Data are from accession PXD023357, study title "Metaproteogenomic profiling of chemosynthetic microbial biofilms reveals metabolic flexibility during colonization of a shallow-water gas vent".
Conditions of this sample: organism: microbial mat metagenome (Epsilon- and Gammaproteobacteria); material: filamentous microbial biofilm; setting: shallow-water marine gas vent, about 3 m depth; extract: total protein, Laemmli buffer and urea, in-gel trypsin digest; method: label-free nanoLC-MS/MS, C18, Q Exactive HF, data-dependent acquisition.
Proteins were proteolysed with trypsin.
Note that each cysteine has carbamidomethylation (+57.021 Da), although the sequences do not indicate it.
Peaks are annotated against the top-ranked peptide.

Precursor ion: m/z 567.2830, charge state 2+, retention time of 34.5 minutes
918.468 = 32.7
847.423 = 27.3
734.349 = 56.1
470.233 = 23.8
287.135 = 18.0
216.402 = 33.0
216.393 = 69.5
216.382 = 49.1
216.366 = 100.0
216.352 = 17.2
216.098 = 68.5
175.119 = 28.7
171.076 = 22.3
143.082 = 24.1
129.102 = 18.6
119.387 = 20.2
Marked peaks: nothing assigned
Interpretation: not identified
Observed mass: 1132.551 Da